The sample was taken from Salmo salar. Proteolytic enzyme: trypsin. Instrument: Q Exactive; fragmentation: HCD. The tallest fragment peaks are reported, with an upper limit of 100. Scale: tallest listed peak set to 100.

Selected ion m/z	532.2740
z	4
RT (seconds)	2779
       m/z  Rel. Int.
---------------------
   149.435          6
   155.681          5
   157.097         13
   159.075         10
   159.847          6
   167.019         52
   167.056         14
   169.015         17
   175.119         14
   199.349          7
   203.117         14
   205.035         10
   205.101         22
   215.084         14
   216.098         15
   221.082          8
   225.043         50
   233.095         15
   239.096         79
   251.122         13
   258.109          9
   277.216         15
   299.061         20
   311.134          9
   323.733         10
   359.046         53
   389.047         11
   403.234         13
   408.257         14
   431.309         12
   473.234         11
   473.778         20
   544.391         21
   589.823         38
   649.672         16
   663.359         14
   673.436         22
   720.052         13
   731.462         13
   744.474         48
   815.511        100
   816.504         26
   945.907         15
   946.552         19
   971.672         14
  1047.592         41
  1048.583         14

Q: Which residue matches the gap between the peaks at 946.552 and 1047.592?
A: With a residue mass of 101.048, threonine (T) matches the gap of 101.040.

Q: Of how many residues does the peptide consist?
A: The peptide is 19 residues long.

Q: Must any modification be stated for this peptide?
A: Negative.

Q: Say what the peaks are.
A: y1 = 175.119, y3 = 431.309, y4 = 544.391, y5 = 673.436, y6 = 744.474, y7 = 815.511, y7++ = 408.257, y8 = 946.552, y8++ = 473.778, y9 = 1047.592, y10++ = 589.823, y11++ = 663.359, b2 = 159.075, b5 = 473.234

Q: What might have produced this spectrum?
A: SATNVEQAFMTMAAEIKKR
ID confidence: 99%